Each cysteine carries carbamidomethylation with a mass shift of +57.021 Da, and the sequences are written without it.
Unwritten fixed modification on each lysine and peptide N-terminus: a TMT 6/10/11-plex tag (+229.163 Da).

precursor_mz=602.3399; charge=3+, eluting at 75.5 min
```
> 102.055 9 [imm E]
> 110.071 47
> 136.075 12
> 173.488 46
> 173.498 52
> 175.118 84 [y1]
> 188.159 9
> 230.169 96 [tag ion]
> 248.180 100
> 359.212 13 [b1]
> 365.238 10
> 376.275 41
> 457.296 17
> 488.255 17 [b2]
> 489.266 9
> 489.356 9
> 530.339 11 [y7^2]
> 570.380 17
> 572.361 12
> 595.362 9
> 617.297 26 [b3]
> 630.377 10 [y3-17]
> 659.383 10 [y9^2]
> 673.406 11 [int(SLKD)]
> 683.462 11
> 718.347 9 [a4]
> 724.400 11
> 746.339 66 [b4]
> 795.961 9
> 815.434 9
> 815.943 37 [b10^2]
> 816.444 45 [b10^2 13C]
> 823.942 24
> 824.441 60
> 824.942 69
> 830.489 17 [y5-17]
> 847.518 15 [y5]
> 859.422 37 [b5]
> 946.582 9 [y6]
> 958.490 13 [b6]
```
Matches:
- EEEELVSLKDR: high
Elemental formula: C72[13C]8H135N17[15N]2O27 | Monoisotopic mass: 1803.9984 Da | Precursor mass error: -0.3 ppm | Explained intensity: 48% | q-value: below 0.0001 | Source protein: Troponin T, cardiac muscle (Tnnt2, H8WGD3) | Taxon: Sus scrofa | Measured neutral mass: 1803.998 Da | Residues the ladder does not order: S7-D10

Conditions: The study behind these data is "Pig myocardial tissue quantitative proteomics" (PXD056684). Organism: Sus scrofa domesticus. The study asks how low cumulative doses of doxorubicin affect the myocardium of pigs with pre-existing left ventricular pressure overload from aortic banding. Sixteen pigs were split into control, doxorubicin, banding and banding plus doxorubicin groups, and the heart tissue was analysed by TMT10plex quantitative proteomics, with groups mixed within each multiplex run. Sample conditions: strain: Large White; material: myocardial tissue. Protein cleavage by trypsin. Spectra were recorded on Orbitrap Fusion using HCD fragmentation.